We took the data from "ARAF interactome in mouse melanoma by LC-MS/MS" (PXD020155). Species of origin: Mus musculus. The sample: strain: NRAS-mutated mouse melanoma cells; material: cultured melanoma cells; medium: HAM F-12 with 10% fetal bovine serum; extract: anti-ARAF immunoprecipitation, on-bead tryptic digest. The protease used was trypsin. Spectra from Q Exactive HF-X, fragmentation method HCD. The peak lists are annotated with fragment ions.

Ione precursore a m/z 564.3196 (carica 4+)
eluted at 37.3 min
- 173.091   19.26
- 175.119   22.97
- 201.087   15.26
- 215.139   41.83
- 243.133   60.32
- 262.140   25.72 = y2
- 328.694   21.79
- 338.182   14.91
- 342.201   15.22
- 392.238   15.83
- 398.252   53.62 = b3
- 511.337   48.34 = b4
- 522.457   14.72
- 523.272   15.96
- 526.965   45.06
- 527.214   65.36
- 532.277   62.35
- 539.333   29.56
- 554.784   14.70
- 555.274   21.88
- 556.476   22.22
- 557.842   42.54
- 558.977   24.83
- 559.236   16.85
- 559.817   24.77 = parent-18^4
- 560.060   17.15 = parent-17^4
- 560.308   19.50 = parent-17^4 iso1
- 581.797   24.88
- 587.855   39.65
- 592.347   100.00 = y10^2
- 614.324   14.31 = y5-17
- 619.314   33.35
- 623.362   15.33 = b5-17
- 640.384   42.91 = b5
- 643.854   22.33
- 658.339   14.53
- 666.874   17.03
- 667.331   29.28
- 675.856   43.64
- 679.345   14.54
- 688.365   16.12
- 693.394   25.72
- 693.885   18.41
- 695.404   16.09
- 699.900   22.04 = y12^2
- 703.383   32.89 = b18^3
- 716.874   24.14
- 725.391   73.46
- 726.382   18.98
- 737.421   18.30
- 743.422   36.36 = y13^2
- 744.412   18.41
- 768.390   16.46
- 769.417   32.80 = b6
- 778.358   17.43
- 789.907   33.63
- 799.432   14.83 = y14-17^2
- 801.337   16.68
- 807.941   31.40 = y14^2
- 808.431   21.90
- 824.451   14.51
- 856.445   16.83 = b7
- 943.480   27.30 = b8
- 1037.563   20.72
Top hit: RLQIEESSKPVRLSQQLDK (secure)
PTMs: none | Molecular formula: C96H168N30O32 | Theoretical neutral mass: 2253.2441 Da | Bond coverage: 9 of 18 | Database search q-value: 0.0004 | Protein: General transcription factor IIF subunit 2 (Gtf2f2, Q8R0A0) | Species: Mus musculus